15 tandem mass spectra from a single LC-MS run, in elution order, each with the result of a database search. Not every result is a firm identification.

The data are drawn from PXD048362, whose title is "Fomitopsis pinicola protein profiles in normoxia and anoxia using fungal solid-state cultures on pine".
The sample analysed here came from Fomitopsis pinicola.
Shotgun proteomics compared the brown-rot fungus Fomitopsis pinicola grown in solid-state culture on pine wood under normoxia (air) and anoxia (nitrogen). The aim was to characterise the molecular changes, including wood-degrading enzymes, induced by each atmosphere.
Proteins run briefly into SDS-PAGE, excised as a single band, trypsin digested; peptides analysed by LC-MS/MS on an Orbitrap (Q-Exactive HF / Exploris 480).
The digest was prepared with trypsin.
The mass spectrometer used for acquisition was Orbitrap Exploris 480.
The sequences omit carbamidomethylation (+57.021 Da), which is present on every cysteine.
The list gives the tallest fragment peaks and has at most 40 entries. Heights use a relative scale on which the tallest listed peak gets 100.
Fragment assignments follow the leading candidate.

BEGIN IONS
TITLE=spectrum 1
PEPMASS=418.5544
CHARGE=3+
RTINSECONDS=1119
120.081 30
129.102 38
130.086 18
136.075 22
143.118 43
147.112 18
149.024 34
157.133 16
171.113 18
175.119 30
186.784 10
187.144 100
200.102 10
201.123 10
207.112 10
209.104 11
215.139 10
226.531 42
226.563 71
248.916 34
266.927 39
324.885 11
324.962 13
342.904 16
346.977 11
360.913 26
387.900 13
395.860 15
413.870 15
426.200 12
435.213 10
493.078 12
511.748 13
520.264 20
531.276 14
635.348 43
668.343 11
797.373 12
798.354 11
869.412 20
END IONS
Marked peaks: 147.112 -> y1+; 531.276 -> y5+; 668.343 -> y6+; 869.412 -> y8+; 435.213 -> y8++; 520.264 -> y10++; 215.139 -> b2+; 129.102 -> y1-H2O+; 130.086 -> y1-NH3+; 426.200 -> y8-H2O++; 511.748 -> y10-NH3++; 187.144 -> a2+
Peptide call: TLGLNSHTEGPK (prob. 0.90)
Cleavages seen: 5 of 11

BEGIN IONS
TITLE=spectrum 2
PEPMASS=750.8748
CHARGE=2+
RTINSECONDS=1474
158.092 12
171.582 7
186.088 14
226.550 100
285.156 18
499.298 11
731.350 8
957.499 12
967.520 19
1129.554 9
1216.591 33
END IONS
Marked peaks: 499.298 -> y5+; 957.499 -> y10+; 1129.554 -> y12+; 1216.591 -> y13+; 186.088 -> b2+; 285.156 -> b3+; 158.092 -> a2+
Peptide call: NAVSGDASAQTPGGIR (prob. 0.90)
Cleavages seen: 5 of 15

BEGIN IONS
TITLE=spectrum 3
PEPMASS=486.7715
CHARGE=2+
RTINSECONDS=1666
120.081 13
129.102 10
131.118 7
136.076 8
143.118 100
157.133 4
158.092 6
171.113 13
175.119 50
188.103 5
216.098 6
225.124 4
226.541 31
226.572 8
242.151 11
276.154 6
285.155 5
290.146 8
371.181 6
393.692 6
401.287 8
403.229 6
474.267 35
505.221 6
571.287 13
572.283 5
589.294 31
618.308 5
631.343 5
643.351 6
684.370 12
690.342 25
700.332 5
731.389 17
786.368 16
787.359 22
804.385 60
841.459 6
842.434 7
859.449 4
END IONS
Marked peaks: 276.154 -> y2+; 505.221 -> y4+; 618.308 -> y5+; 731.389 -> y6+; 859.449 -> y7+; 242.151 -> b2+; 129.102 -> y1-H2O+; 225.124 -> b2-NH3+
Peptide call: IQIINDEK (prob. 0.90)
Cleavages seen: 5 of 7
Likely also present: GINTDALDR [z=2] - 171.113 -> b2+; 175.119 -> y1+; 285.155 -> b3+; 290.146 -> y2+; 403.229 -> y3+; 474.267 -> y4+; 589.294 -> y5+; 690.342 -> y6+; 804.385 -> y7+

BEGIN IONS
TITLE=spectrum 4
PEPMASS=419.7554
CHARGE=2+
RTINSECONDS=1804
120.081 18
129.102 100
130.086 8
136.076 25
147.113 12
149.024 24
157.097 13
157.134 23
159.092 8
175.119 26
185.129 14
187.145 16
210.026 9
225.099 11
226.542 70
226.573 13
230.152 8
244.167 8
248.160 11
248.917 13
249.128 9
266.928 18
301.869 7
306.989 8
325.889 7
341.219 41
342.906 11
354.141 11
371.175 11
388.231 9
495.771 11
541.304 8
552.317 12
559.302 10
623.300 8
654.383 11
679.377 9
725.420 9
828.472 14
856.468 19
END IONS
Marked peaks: 147.113 -> y1+; 244.167 -> y2+; 341.219 -> y3+; 541.304 -> y5+; 654.383 -> y6+; 725.420 -> y7+; 185.129 -> b2+; 129.102 -> y1-H2O+; 130.086 -> y1-NH3+; 157.134 -> a2+
Peptide call: LALAEPPK (prob. 0.99)
Cleavages seen: 6 of 7

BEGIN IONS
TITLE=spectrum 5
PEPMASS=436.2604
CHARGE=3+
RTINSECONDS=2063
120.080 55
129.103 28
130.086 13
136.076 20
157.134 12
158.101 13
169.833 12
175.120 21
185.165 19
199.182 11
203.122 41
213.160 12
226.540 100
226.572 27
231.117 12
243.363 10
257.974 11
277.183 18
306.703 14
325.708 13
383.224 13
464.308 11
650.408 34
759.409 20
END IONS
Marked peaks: 175.120 -> y1+; 277.183 -> y4++; 650.408 -> y5+; 325.708 -> y5++; 383.224 -> y6++; 231.117 -> b2+; 203.122 -> a2+
Peptide call: MVVIVDPHLKR (prob. 0.99)
Cleavages seen: 5 of 10

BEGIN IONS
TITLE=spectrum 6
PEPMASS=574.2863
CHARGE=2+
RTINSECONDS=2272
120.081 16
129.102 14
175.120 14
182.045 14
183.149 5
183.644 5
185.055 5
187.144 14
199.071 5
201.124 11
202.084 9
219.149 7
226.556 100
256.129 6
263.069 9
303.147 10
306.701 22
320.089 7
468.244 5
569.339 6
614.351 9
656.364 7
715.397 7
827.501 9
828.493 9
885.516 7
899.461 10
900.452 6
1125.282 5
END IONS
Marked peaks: 614.351 -> y5+; 715.397 -> y6+; 828.493 -> y7+; 885.516 -> y8+; 263.069 -> b2+; 320.089 -> b3+; 129.102 -> y1-H2O+; 199.071 -> b2-CH4SO+
Peptide call: DM(ox)GLTPEQLK (prob. 0.90)
Cleavages seen: 4 of 9

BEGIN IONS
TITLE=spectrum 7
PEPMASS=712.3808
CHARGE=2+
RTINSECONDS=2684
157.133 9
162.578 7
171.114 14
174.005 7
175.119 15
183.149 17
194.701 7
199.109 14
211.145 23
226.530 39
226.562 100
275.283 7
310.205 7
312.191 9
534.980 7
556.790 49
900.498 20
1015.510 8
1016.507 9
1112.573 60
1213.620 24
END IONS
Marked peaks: 175.119 -> y1+; 900.498 -> y9+; 1015.510 -> y10+; 1112.573 -> y11+; 556.790 -> y11++; 1213.620 -> y12+; 211.145 -> b2+; 312.191 -> b3+; 183.149 -> a2+; 171.114 -> int(PT-CO); 199.109 -> int(PT); 1016.507 -> y10+ M+1
Peptide call: LPTPDGGQEVIAAR (prob. 0.90)
Cleavages seen: 5 of 13

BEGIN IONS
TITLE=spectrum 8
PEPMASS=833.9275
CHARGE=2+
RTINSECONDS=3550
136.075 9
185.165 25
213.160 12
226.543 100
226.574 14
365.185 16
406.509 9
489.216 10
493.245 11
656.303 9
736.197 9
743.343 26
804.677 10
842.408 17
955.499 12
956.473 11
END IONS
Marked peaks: 365.185 -> y3+; 493.245 -> y5+; 656.303 -> y6+; 743.343 -> y7+; 842.408 -> y8+; 955.499 -> y9+; 213.160 -> b2+; 185.165 -> a2+; 136.075 -> imm(Y)
Peptide call: VLGQDAQLVSYGAMSK (prob. 0.90)
Cleavages seen: 7 of 15

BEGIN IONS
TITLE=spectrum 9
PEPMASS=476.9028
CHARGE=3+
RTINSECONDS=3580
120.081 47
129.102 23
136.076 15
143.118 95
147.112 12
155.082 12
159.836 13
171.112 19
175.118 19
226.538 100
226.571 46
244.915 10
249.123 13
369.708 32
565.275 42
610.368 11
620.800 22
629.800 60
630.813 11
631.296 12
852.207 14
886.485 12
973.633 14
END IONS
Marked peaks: 175.118 -> y1+; 369.708 -> y5++; 565.275 -> y8++; 629.800 -> y9++; 171.112 -> b2+; 143.118 -> a2+; 120.081 -> imm(F); 136.076 -> imm(Y)
Peptide call: GIEFEDMYLRR (prob. 0.90)
Cleavages seen: 4 of 10

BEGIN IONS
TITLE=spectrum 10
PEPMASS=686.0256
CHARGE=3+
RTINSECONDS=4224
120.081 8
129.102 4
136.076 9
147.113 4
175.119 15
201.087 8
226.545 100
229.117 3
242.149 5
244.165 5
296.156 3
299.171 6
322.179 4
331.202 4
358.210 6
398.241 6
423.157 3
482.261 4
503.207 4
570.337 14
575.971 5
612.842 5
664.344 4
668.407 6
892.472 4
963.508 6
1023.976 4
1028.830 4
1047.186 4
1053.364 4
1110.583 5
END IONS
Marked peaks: 175.119 -> y1+; 570.337 -> y6+; 892.472 -> y9+; 963.508 -> y10+; 482.261 -> y10++; 1110.583 -> y11+; 201.087 -> b2+; 299.171 -> int(AGGL); 120.081 -> imm(F); 136.076 -> imm(Y)
Peptide call: EALQEYVLFAGQHPAGGLR (prob. 0.90)
Cleavages seen: 6 of 18

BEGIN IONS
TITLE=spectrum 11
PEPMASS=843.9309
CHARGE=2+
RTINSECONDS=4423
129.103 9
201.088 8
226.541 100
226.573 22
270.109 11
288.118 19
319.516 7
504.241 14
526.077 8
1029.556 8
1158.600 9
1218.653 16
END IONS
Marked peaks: 504.241 -> y4+; 1029.556 -> y9+; 1158.600 -> y10+; 201.088 -> b2+; 288.118 -> b3+; 129.103 -> y1-H2O+; 270.109 -> b3-H2O+
Peptide call: AESIQEAIEIVNENK (prob. 0.90)
Cleavages seen: 5 of 14

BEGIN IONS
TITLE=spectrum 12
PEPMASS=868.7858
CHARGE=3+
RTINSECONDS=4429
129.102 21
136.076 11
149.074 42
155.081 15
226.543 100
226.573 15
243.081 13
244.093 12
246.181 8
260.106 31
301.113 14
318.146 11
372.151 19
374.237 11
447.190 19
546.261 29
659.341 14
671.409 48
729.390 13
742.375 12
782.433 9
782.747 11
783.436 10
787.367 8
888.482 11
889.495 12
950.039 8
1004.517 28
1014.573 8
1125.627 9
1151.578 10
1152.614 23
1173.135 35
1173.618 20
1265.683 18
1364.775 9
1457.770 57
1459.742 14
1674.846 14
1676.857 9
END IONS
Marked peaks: 246.181 -> y2+; 374.237 -> y3+; 671.409 -> y6+; 1004.517 -> y9+; 1457.770 -> y14+; 729.390 -> y14++; 950.039 -> y18++; 1014.573 -> y19++; 1173.135 -> y22++; 260.106 -> b2+; 129.102 -> y1-H2O+; 243.081 -> b2-NH3+; 742.375 -> b14-H2O++; 318.146 -> int(PGY); 447.190 -> int(PGYE); 546.261 -> int(PGYEV); 659.341 -> int(PGYEVL); 136.076 -> imm(Y)
Peptide call: MQPGYEVLTKPGSLVSMDPTVQVK (prob. 0.90)
Cleavages seen: 8 of 23

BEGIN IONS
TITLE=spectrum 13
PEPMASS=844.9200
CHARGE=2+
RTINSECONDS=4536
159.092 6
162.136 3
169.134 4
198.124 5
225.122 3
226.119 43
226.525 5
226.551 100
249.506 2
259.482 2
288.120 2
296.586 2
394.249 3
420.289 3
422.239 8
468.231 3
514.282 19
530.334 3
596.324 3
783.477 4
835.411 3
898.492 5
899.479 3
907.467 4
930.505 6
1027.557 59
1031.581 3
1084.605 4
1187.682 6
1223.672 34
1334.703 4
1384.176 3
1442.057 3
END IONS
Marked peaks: 422.239 -> y4+; 1027.557 -> y9+; 514.282 -> y9++; 288.120 -> b3+
Peptide call: ADTYGPGKSYNLFAGK (prob. 0.80)

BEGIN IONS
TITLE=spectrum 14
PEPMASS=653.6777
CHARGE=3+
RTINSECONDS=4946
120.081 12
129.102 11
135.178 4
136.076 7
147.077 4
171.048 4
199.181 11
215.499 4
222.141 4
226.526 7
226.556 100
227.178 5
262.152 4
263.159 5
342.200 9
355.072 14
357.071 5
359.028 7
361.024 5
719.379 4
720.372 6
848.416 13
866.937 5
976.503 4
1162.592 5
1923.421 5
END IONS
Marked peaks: 262.152 -> y2+; 719.379 -> y7+; 848.416 -> y8+; 976.503 -> y9+; 1162.592 -> y10+; 866.937 -> y15++; 227.178 -> b2+; 342.200 -> b3+; 199.181 -> a2+
Peptide call: ILDLINDWKEGIASESR (prob. 0.90)
Cleavages seen: 7 of 16

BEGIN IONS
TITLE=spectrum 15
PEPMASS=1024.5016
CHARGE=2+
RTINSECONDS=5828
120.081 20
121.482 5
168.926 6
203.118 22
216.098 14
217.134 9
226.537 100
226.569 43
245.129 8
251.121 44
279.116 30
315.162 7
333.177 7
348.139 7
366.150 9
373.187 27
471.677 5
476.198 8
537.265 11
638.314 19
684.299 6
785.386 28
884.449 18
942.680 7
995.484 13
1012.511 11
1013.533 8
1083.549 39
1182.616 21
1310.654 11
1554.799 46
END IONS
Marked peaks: 333.177 -> y3+; 537.265 -> y5+; 638.314 -> y6+; 785.386 -> y7+; 884.449 -> y8+; 1012.511 -> y9+; 1083.549 -> y10+; 1182.616 -> y11+; 1554.799 -> y14+; 279.116 -> b2+; 366.150 -> b3+; 315.162 -> y3-H2O+; 995.484 -> y9-NH3+; 348.139 -> b3-H2O+; 476.198 -> b4-H2O+; 251.121 -> a2+; 216.098 -> int(SQ); 217.134 -> int(PF-CO); 245.129 -> int(PF); 373.187 -> int(QPF); 120.081 -> imm(F)
Peptide call: FMSQPFQVAQVFTGFEGK (prob. 0.99)
Cleavages seen: 11 of 17